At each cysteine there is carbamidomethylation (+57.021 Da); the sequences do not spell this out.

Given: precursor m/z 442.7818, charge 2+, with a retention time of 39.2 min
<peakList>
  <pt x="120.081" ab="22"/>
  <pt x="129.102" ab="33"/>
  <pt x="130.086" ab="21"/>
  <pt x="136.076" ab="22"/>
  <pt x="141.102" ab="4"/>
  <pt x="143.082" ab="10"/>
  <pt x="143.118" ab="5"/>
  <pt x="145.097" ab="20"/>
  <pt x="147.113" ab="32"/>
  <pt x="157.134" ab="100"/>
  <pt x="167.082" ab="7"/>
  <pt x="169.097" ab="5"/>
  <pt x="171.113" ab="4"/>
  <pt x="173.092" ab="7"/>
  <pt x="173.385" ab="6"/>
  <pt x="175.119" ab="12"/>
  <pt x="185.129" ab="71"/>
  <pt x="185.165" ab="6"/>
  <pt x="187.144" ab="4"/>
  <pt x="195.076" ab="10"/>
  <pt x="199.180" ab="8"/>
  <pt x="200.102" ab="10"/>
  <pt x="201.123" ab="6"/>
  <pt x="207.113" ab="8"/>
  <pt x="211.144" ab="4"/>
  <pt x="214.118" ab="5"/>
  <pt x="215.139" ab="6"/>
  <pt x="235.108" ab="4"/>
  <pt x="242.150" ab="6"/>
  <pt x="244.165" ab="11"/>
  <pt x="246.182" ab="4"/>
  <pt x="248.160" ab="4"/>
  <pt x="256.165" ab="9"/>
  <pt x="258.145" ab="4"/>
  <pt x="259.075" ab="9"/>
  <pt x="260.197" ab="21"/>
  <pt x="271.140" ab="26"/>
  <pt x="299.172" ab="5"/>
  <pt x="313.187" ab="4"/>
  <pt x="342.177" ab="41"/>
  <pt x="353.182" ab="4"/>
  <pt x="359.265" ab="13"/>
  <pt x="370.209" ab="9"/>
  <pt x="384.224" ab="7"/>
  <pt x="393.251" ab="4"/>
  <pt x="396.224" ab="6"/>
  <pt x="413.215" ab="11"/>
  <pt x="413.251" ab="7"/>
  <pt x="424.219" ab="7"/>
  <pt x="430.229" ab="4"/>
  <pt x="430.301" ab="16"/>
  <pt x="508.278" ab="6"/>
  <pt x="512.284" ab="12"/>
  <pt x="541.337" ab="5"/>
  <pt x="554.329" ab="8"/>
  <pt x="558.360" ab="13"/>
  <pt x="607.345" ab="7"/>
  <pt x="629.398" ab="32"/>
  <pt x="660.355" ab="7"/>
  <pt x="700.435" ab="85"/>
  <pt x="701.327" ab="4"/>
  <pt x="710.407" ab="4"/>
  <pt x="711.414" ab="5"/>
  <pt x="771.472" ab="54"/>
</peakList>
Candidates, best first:
1. LAAAQAVLK, 99%
Modified residues: none
Formula: C40H73N11O11
Bond coverage: 8 of 8
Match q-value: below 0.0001
Precursor neutral mass: 883.549 Da
Residues whose order the peaks leave open: none
Annotation: 147.113: y1+ | 260.197: y2+ | 359.265: y3+ | 430.301: y4+ | 558.360: y5+ | 629.398: y6+ | 700.435: y7+ | 771.472: y8+ | 185.129: b2+ | 256.165: b3+ | 129.102: y1-H2O+ | 130.086: y1-NH3+ | 541.337: y5-NH3+ | 157.134: a2+ | 143.082: int(AA) | 143.118: int(AV-CO) | 171.113: int(AV) | 200.102: int(AQ) | 214.118: int(AAA) | 271.140: int(AAQ) | 299.172: int(QAV) | 342.177: int(AAAQ) | 370.209: int(AQAV)

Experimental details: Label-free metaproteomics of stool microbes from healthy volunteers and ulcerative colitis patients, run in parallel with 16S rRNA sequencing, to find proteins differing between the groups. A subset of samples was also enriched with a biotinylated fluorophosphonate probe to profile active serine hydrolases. Recorded for this sample: organism: human gut microbiota; material: fecal microbes (stool). Cleaved with trypsin. Acquired on Orbitrap Fusion with HCD.